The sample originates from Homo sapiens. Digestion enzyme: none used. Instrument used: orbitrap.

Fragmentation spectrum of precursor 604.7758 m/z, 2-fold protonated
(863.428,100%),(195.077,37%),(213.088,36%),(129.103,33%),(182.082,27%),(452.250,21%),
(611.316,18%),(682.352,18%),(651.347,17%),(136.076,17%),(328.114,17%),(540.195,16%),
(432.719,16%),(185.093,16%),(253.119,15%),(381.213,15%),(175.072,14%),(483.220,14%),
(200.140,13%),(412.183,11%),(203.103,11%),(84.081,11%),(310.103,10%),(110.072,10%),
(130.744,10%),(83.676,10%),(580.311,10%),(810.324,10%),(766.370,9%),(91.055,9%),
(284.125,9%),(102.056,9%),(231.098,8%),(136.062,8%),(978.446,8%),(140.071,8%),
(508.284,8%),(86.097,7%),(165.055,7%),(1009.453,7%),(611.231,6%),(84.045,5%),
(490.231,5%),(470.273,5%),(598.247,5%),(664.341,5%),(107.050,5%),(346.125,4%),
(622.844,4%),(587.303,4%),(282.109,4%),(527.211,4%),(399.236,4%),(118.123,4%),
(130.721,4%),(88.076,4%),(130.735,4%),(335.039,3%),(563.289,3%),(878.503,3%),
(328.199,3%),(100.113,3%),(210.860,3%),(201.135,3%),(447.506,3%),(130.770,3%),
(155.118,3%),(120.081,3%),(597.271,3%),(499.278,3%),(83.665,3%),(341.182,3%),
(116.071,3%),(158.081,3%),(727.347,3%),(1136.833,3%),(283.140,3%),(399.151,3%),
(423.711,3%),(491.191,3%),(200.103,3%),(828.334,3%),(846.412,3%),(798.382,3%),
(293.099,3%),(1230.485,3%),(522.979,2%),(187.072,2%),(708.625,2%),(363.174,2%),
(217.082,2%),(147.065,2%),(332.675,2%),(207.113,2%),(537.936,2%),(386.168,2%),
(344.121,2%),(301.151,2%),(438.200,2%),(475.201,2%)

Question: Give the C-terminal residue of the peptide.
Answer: That is tyrosine (Y).

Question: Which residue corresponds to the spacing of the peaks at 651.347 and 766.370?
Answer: The gap equals 115.023 and corresponds to aspartate (D), which has a residue mass of 115.027.

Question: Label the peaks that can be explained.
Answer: 84.05 = immonium E-H2O, 84.08 = immonium K-NH3, 102.06 = a1, 136.08 = immonium Y, 182.08 = y1, 187.07 = DA internal, 200.10 = AQ internal, 200.14 = AK internal, 203.10 = a2, 213.09 = b2-H2O, 217.08 = TD internal, 231.10 = b2, 253.12 = y2, 284.13 = PDA internal, 328.11 = b3-H2O, 328.20 = QAK internal, 346.13 = b3, 381.21 = y3, 386.17 = DAQA internal, 399.15 = DPDA internal, 399.24 = AQAK internal, 412.18 = PDAQ internal, 452.25 = y4, 483.22 = PDAQA internal, 540.20 = b5-H2O, 563.29 = y5-NH3, 580.31 = y5, 611.23 = b6-H2O, 611.32 = PDAQAK internal, 651.35 = y6, 766.37 = y7, 810.32 = b8-H2O, 828.33 = b8, 863.43 = y8, 978.45 = y9, 1009.45 = b10-H2O

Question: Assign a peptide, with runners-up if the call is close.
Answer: ETDPDAQAKAY (99%)

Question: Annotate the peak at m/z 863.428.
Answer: Peak at m/z 863.428, assigned y8: the last 8 residues (PDAQAKAY), charge 1+.

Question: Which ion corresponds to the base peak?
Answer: Ion y8 is the peak at m/z 863.428: the last 8 residues (PDAQAKAY), charge 1+.

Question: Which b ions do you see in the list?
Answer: b2, b3 and b8.